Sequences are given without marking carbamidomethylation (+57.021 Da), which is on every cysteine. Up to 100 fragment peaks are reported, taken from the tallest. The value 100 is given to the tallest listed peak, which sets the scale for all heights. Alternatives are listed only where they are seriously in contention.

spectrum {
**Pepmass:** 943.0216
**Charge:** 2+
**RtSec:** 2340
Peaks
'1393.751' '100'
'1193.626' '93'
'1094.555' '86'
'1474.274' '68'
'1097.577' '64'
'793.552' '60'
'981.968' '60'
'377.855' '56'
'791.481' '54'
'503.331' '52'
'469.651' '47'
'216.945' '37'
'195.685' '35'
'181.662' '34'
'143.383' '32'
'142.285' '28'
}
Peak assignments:
| m/z | ion |
|---|---|
| 791.481 | b8 |
| 1094.555 | y10 |
| 1193.626 | y11 |
| 1393.751 | y13 |
Matches:
- IGAIHSIVFAGFSPEALR	60%
- something unlisted	40%
Observed mass: 1884.029 Da

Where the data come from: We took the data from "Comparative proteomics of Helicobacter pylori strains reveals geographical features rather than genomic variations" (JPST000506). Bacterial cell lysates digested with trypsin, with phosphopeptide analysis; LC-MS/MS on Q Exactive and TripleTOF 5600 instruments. Digestion protease: trypsin.